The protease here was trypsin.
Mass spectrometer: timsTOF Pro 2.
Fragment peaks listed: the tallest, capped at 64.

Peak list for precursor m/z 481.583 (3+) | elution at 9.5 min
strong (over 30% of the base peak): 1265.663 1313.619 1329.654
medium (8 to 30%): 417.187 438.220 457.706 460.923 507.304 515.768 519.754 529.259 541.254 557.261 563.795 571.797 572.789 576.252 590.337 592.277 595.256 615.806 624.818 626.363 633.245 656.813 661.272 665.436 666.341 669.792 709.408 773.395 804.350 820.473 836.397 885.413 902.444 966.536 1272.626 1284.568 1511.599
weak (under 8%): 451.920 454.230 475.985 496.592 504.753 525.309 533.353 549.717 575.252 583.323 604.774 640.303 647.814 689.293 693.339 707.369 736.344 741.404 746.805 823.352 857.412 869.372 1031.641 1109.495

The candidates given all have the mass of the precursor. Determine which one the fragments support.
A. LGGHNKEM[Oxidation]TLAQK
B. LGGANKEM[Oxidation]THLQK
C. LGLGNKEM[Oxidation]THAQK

Chosen: B (LGGANKEM[Oxidation]THLQK). Count the b and y ions that match: 3 for A, 8 for B and 2 for C.

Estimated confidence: confident
Explained peaks: y(4)+ (525.309), y(5)+ (626.363), y(6)+ (773.395), y(7)+ (902.444), y(8)++ (515.768), y(9)++ (572.789), y(11)+ (1272.626), y(12)+ (1329.654), y(4)-H2O+ (507.304), y(7)-NH3+ (885.413), y(8)-CH4SO+ (966.536), y(9)-H2O++ (563.795), y(12)-NH3++ (656.813), b(12)-NH3++ (640.303)